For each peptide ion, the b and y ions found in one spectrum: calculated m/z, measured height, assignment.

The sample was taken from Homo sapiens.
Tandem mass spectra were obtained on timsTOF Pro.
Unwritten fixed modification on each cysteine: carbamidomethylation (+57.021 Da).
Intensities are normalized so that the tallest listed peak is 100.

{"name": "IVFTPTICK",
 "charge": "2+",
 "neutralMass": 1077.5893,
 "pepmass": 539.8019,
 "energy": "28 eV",
 "mz": [307.143,420.228,461.276,521.275,618.328,719.376,866.444,965.512],
 "intensity": [18,14,39,28,100,53,61,22],
 "annotation": ["y2","y3","b4","y4","y5","y6","y7","y8"]}

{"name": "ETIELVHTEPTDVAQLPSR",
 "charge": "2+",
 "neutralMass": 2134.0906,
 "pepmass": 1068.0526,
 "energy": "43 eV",
 "mz": [359.204,586.308,770.452,822.436,1083.579,1212.622,1313.670,1365.653,1450.729],
 "intensity": [100,76,78,65,52,20,48,39,98],
 "annotation": ["y3","b5","y7","b7","y10","y11","y12","b12","y13"]}

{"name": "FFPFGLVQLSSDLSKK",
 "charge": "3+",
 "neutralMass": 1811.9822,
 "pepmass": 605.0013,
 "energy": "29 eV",
 "mz": [362.240,709.371,711.404,759.930,764.415,877.499,1005.557,1217.710],
 "intensity": [10,100,62,79,26,24,10,26],
 "annotation": ["y3","b6","y13 2+","y14 2+","y7","y8","y9","y11"]}

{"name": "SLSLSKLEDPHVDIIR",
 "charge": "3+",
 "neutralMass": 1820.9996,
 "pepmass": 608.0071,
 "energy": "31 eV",
 "mz": [288.155,376.724,401.239,401.287,425.251,487.264,488.271,516.314,603.828,604.320,615.382,616.366,667.875,711.391,729.451,752.441,811.449,849.494,858.493,964.521,973.520,1070.573,1093.564,1206.648,1207.632],
 "intensity": [66,42,36,44,100,32,15,26,40,40,32,29,40,47,45,54,14,64,15,12,25,14,14,15,21],
 "annotation": ["b3","y6 2+","b4","y3","y7 2+","b9 2+","b5","y4","y10 2+","b11 2+","y5","b6","y11 2+","y12 2+","b7","y6","y14 2+","y7","b8","y8","b9","b10","y9","y10","b11"]}

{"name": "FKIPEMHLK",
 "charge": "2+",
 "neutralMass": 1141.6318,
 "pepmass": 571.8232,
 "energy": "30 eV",
 "mz": [276.171,389.255,397.256,528.296,657.339,754.392,867.476,883.449,995.571],
 "intensity": [17,57,27,25,8,100,38,3,22],
 "annotation": ["b2","b3","y3","y4","y5","y6","y7","b7","y8"]}

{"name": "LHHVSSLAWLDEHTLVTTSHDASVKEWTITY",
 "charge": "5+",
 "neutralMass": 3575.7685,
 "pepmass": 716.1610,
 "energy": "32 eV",
 "mz": [251.150,283.129,331.174,388.209,423.235,487.278,572.817,630.330,661.342,763.381,768.870,774.426,845.463,1026.518,1126.578,1319.156,1449.701],
 "intensity": [37,96,43,21,100,33,36,40,30,50,70,10,12,26,24,56,12],
 "annotation": ["b2","y2","b6 2+","b3","b8 2+","b4","b10 2+","b11 2+","b6","b13 2+","y13 2+","b7","b8","y18 2+","y9","b24 2+","y12"]}

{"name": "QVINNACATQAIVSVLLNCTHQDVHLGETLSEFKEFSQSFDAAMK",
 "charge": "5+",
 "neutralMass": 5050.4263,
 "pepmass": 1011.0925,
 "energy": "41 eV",
 "mz": [535.254,640.341,800.372,984.445,1131.514,1201.570,1284.636,1388.651,1394.187],
 "intensity": [100,43,13,12,40,71,56,55,15],
 "annotation": ["y5","b6","b7","y9","y10","y21 2+","b12","y12","b25 2+"]}

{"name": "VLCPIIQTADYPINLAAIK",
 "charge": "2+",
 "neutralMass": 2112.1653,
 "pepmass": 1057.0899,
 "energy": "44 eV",
 "mz": [260.197,373.190,402.271,470.243,583.327,629.398,696.411,824.470,839.535,1117.625,1188.662,1289.710,1417.769,1530.853],
 "intensity": [65,84,62,44,14,11,30,51,100,46,43,24,59,11],
 "annotation": ["y2","b3","y4","b4","b5","y6","b6","b7","y8","y10","y11","y12","y13","y14"]}